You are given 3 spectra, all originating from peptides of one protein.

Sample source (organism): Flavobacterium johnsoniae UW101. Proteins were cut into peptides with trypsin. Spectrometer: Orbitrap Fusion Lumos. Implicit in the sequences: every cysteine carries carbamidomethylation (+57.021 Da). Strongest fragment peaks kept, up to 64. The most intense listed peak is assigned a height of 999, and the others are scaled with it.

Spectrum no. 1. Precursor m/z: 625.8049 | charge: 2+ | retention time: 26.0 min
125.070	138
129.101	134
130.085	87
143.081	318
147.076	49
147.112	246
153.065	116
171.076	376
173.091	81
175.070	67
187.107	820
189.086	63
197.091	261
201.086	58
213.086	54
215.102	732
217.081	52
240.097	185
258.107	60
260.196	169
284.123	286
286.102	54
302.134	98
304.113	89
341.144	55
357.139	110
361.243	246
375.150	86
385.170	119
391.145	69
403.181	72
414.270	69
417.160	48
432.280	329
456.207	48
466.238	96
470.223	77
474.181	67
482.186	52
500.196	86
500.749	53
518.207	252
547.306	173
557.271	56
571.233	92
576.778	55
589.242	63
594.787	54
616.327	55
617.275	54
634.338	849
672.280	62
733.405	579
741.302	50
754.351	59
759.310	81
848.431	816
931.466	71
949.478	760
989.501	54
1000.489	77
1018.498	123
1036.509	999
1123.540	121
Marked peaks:
mz,ion
147.112,y1 +K
260.196,y2 +I
361.243,y3 +T
432.280,y4 +A
547.306,y5 +D
634.338,y6 +S
733.405,y7 +V
848.431,y8 +D
949.478,y9 +T
1036.509,y10 +S
1123.540,y11 +S
215.102,b2 +[Delta:H(2)C(2)]-TS
302.134,b3 +S
403.181,b4 +T
518.207,b5 +D
617.275,b6 +V
129.101,y1-H2O
130.085,y1-NH3
414.270,y4-H2O
616.327,y6-H2O
931.466,y9-H2O
466.238,y9-H2O++
1018.498,y10-H2O
197.091,b2-H2O
284.123,b3-H2O
385.170,b4-H2O
500.196,b5-H2O
187.107,a2
147.076,SS-CO internal
171.076,ST-H2O internal
173.091,AT internal
175.070,SS internal
189.086,ST internal
217.081,TD internal
286.102,STD-H2O internal
304.113,STD internal
375.150,SDAT internal
391.145,SSTD internal
417.160,DVSD internal
Candidates, best first:
#1 [Delta:H(2)C(2)]-TSSTDVSDATIK (confidence 85%)
#2 other (confidence 15%)

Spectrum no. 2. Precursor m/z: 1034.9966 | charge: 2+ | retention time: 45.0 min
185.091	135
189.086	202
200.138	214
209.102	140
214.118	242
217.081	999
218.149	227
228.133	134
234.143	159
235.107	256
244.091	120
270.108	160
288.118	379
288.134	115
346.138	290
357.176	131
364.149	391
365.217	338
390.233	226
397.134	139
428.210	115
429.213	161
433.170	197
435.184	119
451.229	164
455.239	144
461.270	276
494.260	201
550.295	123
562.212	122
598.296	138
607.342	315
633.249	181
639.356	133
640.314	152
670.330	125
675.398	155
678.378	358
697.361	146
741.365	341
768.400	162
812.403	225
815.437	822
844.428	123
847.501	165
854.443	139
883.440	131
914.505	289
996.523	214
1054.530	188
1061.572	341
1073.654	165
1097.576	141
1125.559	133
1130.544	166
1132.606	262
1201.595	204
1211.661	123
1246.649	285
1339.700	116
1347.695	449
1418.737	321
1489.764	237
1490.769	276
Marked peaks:
mz,ion
218.149,y2 +AK
365.217,y3 +F
494.260,y4 +E
607.342,y5 +L
678.378,y6 +A
815.437,y7 +H
914.505,y8 +V
1061.572,y9 +F
1132.606,y10 +A
1246.649,y11 +N
1347.695,y12 +T
1418.737,y13 +A
1489.764,y14 +A
217.081,b2 +TD
364.149,b3 +F
200.138,y2-H2O
844.428,y16-H2O++
346.138,b3-H2O
433.170,b4-H2O
562.212,b5-H2O
633.249,b6-H2O
189.086,a2
209.102,HA internal
235.107,FS internal
270.108,SEA-H2O internal
288.118,SEA internal
435.184,FSEA internal
451.229,HALE internal
455.239,AFVH internal
1490.769,y14 M+1
Candidates, best first:
#1 TDFSEAATNAFVHALEFAK (confidence 99%)

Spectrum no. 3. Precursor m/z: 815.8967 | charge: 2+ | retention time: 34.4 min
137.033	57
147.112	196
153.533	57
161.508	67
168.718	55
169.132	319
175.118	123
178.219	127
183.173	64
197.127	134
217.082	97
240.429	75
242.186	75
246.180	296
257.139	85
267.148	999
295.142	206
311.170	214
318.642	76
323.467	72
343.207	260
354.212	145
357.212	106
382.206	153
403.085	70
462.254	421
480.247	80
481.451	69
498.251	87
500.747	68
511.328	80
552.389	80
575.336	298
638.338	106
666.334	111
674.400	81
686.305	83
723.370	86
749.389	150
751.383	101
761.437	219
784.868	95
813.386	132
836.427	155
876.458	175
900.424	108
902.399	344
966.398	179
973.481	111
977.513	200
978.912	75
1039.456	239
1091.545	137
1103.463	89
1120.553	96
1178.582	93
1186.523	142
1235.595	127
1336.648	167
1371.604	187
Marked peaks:
mz,ion
147.112,y1 +K
246.180,y2 +V
462.254,y4 +SE
575.336,y5 +I
674.400,y6 +V
761.437,y7 +S
876.458,y8 +N[Deamidated]
977.513,y9 +T
1091.545,y10 +N
1178.582,y11 +S
1235.595,y12 +G
1336.648,y13 +T
295.142,b2 +FF
357.212,y3-H2O
480.247,y9-H2O++
267.148,a2
217.082,TN[Deamidated] internal
Candidates, best first:
#1 FFTGSNTN[Deamidated]SVISEVK (confidence 98%)

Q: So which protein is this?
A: UspA domain protein (Fjoh_2708, A5FGE1).

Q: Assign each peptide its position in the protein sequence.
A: TDFSEAATNAFVHALEFAK (8-26), FFTGSNTNSVISEVK (126-140), TSSTDVSDATIK (193-204).

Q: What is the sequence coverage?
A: Residue count: 46 covered of 277 total (17%).